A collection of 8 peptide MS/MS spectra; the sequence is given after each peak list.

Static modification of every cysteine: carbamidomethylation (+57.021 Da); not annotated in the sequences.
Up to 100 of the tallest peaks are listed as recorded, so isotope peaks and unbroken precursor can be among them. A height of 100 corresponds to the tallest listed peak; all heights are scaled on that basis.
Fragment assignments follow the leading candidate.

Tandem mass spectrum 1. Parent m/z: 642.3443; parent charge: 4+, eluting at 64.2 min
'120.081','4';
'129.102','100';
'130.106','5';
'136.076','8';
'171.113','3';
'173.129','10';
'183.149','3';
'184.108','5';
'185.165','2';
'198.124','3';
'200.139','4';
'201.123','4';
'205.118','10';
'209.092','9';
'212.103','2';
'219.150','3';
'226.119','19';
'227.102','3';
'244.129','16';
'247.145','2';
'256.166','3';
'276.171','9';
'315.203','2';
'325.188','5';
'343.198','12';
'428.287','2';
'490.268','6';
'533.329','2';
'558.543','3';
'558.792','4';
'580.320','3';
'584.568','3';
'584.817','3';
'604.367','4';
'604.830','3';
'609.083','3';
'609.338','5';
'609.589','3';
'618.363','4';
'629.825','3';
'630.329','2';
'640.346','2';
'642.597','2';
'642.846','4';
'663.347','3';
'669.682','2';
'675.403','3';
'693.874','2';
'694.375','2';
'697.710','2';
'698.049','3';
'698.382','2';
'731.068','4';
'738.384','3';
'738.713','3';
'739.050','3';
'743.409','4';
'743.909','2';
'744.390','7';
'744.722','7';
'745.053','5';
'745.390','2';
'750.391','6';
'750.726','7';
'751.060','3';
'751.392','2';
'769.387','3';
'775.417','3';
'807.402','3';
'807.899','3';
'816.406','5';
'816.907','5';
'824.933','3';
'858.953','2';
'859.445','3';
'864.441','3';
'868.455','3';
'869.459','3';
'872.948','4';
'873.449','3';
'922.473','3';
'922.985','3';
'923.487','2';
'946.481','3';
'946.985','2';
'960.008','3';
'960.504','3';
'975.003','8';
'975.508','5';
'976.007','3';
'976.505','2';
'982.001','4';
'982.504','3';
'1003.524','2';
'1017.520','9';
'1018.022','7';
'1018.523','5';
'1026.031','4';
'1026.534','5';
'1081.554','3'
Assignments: 205.118 y2, 533.329 y5, 604.367 y6, 675.403 y7, 1081.554 y10, 975.003 y18^2, 244.129 b2, 343.198 b3, 490.268 b4, 618.363 b5, 629.825 b11^2, 693.874 b12^2, 743.409 b13^2, 824.933 b14^2, 946.481 b16^2, 982.001 b17^2, 1017.520 b18^2, 750.391 b20^3, 226.119 b2-H2O, 227.102 b2-NH3, 325.188 b3-H2O, 872.948 b15-H2O^2, 315.203 a3, 428.287 KSIV internal, 120.081 immonium F, 136.076 immonium Y, 630.329 b11^2 13C, 694.375 b12^2 13C, 743.909 b13^2 13C, 750.726 b20^3 13C, 751.060 b20^3 13C2, 751.392 b20^3 13C3, 873.449 b15-H2O^2 13C, 946.985 b16^2 13C, 975.508 y18^2 13C, 976.007 y18^2 13C2, 976.505 y18^2 13C3, 982.504 b17^2 13C, 1018.022 b18^2 13C, 1018.523 b18^2 13C2
Putative peptide: DKVFKPNATQEKVYNEAAKSIVS
How sure: 99%
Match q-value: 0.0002; Protein: Kinesin-like protein (LOC113504608, A0A7E5WR31)

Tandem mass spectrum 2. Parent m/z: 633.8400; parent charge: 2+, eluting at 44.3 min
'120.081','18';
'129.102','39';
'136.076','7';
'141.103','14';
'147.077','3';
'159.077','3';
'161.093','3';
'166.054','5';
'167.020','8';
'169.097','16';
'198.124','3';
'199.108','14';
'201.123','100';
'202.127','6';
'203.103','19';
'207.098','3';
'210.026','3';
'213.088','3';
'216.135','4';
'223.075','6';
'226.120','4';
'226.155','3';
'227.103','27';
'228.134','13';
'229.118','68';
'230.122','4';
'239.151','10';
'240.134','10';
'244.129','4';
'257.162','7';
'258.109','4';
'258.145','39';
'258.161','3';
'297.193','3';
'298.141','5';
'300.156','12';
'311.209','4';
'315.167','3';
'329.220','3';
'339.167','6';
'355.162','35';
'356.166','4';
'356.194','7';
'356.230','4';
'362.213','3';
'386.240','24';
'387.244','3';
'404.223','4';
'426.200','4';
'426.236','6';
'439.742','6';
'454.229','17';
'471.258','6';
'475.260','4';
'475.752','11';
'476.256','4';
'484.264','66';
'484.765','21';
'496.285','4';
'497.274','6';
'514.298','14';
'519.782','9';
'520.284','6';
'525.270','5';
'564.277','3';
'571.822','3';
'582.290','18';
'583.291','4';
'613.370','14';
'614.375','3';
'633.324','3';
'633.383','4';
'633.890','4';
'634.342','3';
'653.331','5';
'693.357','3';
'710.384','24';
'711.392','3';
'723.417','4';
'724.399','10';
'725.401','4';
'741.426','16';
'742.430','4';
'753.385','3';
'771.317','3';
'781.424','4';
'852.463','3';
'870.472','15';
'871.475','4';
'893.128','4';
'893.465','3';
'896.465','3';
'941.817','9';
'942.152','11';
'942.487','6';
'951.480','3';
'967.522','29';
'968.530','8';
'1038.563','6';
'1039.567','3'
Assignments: 161.093 y2, 258.145 y3, 386.240 y4, 514.298 y5, 613.370 y6, 741.426 y7, 870.472 y8, 967.522 y9, 484.264 y9^2, 1038.563 y10, 519.782 y10^2, 229.118 b2, 300.156 b3, 753.385 b7, 240.134 y3-H2O, 497.274 y5-NH3, 724.399 y7-NH3, 852.463 y8-H2O, 475.260 y9-H2O^2, 475.752 y9-NH3^2, 201.123 a2, 141.103 AP-CO internal, 169.097 AP internal, 199.108 PE-CO internal, 226.155 KP internal, 227.103 PE internal, 228.134 QV internal, 257.162 QK internal, 258.109 EQ internal, 297.193 KPA internal, 298.141 APE internal, 355.162 PEQ internal, 356.194 QVQ internal, 356.230 VQK internal, 426.200 APEQ internal, 454.229 PEQV internal, 582.290 PEQVQ internal, 710.384 PEQVQK internal, 202.127 a2 13C, 230.122 b2 13C, 356.166 PEQ internal 13C, 387.244 y4 13C, 476.256 y9-NH3^2 13C, 484.765 y9^2 13C, 520.284 y10^2 13C, 583.291 PEQVQ internal 13C, 614.375 y6 13C, 711.392 PEQVQK internal 13C, 725.401 y7-NH3 13C, 742.430 y7 13C, 871.475 y8 13C, 968.530 y9 13C, 1039.567 y10 13C
Putative peptide: DIAPEQVQKPAA
How sure: 99%
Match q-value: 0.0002; Protein: Translation initiation factor eIF2B subunit delta (LOC113496780, A0A7E5VUG7)

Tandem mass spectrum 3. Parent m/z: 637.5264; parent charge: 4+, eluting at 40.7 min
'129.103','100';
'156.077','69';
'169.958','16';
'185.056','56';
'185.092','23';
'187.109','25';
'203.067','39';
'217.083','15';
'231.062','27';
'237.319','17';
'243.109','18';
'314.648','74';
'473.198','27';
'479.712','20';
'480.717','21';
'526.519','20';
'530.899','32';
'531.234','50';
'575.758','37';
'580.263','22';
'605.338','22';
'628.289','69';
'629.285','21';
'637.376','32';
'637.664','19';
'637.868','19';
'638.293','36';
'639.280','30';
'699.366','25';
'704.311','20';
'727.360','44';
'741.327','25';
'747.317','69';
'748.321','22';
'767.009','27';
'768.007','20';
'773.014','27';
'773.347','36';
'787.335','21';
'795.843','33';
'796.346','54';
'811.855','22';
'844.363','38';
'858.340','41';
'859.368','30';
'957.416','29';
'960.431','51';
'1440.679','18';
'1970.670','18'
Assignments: 156.077 y1, 243.109 y2, 473.198 y4, 960.431 y8, 480.717 y8^2, 639.280 y11^2, 747.317 y13^2, 795.843 y14^2, 530.899 y14^3, 773.014 y20^3, 231.062 b2, 858.340 b7, 957.416 b8, 787.335 y14-NH3^2, 203.067 a2, 531.234 MQRD internal, 628.289 PMQRD internal, 727.360 PMQRDV internal, 773.347 y20^3 13C, 796.346 y14^2 13C
Putative peptide: DDPMQRDVPSESTETEEKTESH
How sure: 90%
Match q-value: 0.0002; Protein: Venom dipeptidyl peptidase 4 (LOC113501552, A0A7E5WD01)

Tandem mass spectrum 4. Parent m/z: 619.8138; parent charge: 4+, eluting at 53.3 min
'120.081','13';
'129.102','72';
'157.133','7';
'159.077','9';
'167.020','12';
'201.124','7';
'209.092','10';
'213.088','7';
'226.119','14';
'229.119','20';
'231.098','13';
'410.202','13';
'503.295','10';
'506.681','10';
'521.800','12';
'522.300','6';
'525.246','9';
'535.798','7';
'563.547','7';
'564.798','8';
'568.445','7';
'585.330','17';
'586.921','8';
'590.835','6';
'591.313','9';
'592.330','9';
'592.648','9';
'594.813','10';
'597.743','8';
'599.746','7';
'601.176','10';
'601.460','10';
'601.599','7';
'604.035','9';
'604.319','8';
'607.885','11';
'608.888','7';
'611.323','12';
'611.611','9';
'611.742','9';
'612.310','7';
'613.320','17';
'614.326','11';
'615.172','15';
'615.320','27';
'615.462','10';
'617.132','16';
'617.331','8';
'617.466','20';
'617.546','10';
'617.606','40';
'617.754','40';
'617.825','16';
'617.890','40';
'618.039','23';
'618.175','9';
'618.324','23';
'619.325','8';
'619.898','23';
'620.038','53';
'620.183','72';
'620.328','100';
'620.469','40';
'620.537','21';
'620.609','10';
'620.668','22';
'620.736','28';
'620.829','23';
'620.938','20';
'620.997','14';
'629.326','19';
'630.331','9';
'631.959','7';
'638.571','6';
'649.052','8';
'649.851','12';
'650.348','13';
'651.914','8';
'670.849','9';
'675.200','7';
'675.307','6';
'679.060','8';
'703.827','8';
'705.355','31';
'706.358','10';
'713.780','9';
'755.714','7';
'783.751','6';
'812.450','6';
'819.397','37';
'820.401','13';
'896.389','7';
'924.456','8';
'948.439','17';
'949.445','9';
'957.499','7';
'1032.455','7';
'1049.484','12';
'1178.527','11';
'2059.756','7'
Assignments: 503.295 y4, 705.355 y6, 819.397 y7, 410.202 y7^2, 948.439 y8, 1049.484 y9, 525.246 y9^2, 1178.527 y10, 703.827 y12^2, 924.456 y16^2, 629.326 b6, 957.499 b9, 535.798 b10^2, 585.330 b11^2, 649.851 b12^2, 129.102 y1-H2O, 1032.455 y9-NH3, 226.119 b2-H2O, 611.323 b6-H2O, 630.331 b6 13C, 650.348 b12^2 13C, 706.358 y6 13C, 820.401 y7 13C, 949.445 y8 13C
Putative peptide: DKGSQIKEAIVEETENSDNNKK
How sure: 90%
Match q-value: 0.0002

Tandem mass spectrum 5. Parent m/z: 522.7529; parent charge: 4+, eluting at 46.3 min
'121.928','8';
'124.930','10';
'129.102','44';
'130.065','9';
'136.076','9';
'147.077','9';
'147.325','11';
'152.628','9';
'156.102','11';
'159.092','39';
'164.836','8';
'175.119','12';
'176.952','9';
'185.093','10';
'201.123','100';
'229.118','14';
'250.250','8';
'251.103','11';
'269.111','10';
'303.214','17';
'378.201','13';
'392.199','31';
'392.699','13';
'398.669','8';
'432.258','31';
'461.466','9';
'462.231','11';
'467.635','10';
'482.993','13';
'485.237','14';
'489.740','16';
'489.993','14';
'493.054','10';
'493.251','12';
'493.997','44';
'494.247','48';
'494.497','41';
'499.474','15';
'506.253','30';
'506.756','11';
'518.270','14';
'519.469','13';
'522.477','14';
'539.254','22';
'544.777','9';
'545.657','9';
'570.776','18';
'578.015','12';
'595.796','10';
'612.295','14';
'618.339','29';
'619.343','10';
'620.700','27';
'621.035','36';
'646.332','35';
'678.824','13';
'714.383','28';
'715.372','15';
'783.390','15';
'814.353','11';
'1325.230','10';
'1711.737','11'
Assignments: 175.119 y1, 303.214 y2, 432.258 y3, 618.339 y4, 539.254 y8^2, 595.796 y9^2, 493.997 y15^4, 506.253 b8^2, 678.824 b11^2, 185.093 a2, 518.270 PRTY internal, 646.332 PRTYQ internal, 783.390 PRTYQH internal, 136.076 immonium Y, 159.092 immonium W, 494.247 y15^4 13C, 494.497 y15^4 13C2, 506.756 b8^2 13C, 619.343 y4 13C
Putative peptide: DPRTYQHIDETNWEKR
How sure: 90%
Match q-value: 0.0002; Protein: Protein virilizer (LOC113498227, A0A7E5W057)

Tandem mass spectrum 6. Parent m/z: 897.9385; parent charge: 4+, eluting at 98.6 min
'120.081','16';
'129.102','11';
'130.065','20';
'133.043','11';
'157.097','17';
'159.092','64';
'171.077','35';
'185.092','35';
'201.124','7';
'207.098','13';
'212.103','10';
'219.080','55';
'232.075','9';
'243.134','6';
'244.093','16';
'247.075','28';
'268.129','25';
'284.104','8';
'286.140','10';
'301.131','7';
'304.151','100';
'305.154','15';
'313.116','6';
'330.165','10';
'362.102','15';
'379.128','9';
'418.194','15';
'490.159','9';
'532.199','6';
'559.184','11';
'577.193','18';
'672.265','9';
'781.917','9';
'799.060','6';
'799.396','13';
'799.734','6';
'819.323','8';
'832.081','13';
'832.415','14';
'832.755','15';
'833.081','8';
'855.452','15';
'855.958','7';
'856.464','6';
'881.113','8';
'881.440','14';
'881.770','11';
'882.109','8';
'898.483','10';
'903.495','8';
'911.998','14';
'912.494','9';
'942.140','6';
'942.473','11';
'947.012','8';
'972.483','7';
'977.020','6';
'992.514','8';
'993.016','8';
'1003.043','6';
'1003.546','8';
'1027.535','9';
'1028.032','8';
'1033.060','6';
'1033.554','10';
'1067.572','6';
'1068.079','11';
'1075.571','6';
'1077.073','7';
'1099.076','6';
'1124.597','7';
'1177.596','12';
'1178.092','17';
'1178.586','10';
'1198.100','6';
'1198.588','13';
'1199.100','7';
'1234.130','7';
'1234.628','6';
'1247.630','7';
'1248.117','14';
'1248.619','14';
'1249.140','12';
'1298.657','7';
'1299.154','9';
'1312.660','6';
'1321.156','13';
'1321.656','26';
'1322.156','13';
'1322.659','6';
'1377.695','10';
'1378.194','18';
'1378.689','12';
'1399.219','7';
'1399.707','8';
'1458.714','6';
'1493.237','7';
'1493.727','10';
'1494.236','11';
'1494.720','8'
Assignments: 207.098 y2, 304.151 y3, 418.194 y4, 247.075 b2, 362.102 b3, 490.159 b4, 577.193 b5, 819.323 b7, 1198.100 b22^2, 799.060 b22^3, 1247.630 b23^2, 832.081 b23^3, 1321.156 b24^2, 881.113 b24^3, 1377.695 b25^2, 1493.237 b27^2, 286.140 y3-H2O, 559.184 b5-H2O, 672.265 b6-H2O, 219.080 a2, 157.097 PS-CO internal, 185.092 PS internal, 201.124 SI internal, 212.103 NP internal, 232.075 CA internal, 243.134 IE internal, 244.093 DQ internal, 301.131 WN internal, 330.165 SIE internal, 532.199 CAWN internal, 120.081 immonium F, 133.043 immonium C(cam), 159.092 immonium W, 305.154 y3 13C, 799.396 b22^3 13C, 799.734 b22^3 13C2, 832.415 b23^3 13C, 832.755 b23^3 13C2, 881.440 b24^3 13C, 881.770 b24^3 13C2, 882.109 b24^3 13C3, 1321.656 b24^2 13C, 1322.156 b24^2 13C2, 1322.659 b24^2 13C3, 1378.194 b25^2 13C, 1378.689 b25^2 13C2, 1493.727 b27^2 13C, 1494.236 b27^2 13C2
Putative peptide: DMDQSIEIPASKATVLRGHESEVFICAWNPST
How sure: 90%
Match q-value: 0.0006; Protein: F-box-like/WD repeat-containing protein TBL1XR1 (LOC113492719, A0A7E5VCX7)

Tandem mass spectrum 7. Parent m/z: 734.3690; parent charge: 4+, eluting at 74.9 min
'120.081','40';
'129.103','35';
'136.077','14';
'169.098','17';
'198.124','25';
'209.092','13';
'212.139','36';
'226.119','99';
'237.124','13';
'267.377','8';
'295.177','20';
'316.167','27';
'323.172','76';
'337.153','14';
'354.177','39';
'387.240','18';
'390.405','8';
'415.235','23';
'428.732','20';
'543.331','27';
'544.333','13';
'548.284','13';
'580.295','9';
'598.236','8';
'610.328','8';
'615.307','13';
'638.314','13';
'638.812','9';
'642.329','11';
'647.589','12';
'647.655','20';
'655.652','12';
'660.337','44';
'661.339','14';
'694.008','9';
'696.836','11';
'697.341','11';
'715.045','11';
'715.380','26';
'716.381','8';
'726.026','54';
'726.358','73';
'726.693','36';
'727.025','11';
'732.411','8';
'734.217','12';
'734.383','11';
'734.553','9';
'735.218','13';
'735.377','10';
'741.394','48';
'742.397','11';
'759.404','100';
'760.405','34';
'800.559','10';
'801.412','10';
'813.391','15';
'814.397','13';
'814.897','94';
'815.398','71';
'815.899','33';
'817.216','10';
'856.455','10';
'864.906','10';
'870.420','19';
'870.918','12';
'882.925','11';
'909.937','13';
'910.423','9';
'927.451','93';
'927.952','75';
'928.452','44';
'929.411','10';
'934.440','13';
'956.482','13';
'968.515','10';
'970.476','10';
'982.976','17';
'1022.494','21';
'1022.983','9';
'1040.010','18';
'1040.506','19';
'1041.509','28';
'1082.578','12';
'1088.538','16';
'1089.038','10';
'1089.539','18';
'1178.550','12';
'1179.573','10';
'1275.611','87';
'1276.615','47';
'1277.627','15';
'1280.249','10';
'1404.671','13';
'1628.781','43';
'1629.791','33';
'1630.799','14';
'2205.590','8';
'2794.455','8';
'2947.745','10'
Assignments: 237.124 y2, 813.391 y6, 1041.509 y8, 1178.550 y9, 1275.611 y10, 638.314 y10^2, 1628.781 y13, 814.897 y13^2, 927.451 y15^2, 1040.010 y17^2, 1088.538 y18^2, 726.026 y18^3, 660.337 b6, 759.404 b7, 856.455 b8, 428.732 b8^2, 870.420 y14-NH3^2, 982.976 y16-NH3^2, 642.329 b6-H2O, 741.394 b7-H2O, 169.098 PA internal, 198.124 PQ-CO internal, 226.119 PQ internal, 316.167 PAF internal, 323.172 PPQ internal, 354.177 QPQ internal, 415.235 PAFV internal, 548.284 PPQPQ internal, 120.081 immonium F, 136.077 immonium Y, 638.812 y10^2 13C, 661.339 b6 13C, 726.358 y18^3 13C, 726.693 y18^3 13C2, 727.025 y18^3 13C3, 742.397 b7-H2O 13C, 760.405 b7 13C, 814.397 y6 13C, 815.398 y13^2 13C, 815.899 y13^2 13C2, 870.918 y14-NH3^2 13C, 927.952 y15^2 13C, 928.452 y15^2 13C2, 1040.506 y17^2 13C, 1089.038 y18^2 13C, 1089.539 y18^2 13C2, 1276.615 y10 13C, 1277.627 y10 13C2, 1629.791 y13 13C, 1630.799 y13 13C2
Putative peptide: DTKPAFVPPQPQPQQPHIDREQYFA
How sure: 90%
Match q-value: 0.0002; Protein: BAG domain-containing protein Samui isoform X1 (LOC113494748, A0A7E5VL35)

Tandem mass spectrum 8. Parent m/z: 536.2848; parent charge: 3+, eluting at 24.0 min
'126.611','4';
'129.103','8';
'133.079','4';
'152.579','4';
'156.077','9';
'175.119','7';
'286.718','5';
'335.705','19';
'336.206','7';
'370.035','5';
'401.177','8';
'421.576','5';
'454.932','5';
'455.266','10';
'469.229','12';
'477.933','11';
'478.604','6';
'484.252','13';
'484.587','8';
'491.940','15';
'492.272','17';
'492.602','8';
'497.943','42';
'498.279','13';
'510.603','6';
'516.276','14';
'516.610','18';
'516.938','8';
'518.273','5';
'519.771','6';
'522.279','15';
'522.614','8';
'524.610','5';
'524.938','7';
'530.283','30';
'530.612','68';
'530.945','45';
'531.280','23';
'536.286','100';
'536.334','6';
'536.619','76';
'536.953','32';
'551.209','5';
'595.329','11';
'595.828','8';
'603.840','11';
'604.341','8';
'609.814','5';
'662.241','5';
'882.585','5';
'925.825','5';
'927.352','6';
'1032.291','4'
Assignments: 175.119 y1, 335.705 y5^2, 603.840 y10^2, 454.932 y11^3, 497.943 y12^3, 401.177 b3, 469.229 b8^2, 595.329 y10-NH3^2, 530.283 p-H2O^3, 530.612 p-NH3^3, 536.286 p^3, 336.206 y5^2 13C, 498.279 y12^3 13C, 530.945 p-NH3^3 13C, 531.280 p-NH3^3 13C2, 536.619 p^3 13C, 536.953 p^3 13C2, 595.828 y10-NH3^2 13C, 604.341 y10^2 13C
Putative peptide: DERPPARDERPLR
How sure: 90%
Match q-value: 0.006; Protein: Eukaryotic translation initiation factor 3 subunit A (LOC113502878, A0A7E5WI27)

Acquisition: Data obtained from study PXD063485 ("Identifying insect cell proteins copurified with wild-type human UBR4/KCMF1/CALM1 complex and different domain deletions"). Biological source: Trichoplusia ni. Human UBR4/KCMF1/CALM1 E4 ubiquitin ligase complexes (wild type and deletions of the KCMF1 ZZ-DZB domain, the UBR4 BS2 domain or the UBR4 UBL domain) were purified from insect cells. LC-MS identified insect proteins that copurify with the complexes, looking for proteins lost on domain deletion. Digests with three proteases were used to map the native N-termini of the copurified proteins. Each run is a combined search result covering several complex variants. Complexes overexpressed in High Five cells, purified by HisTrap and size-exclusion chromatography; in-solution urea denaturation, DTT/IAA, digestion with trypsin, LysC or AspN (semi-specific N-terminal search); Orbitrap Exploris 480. Sample conditions: strain: High Five cells; material: purified recombinant human UBR4/KCMF1/CALM1 complex with copurified insect proteins; extract: HisTrap affinity and size-exclusion purification. Digestion was done with Asp-N. Tandem mass spectra were obtained on Orbitrap Exploris 480 by means of HCD fragmentation.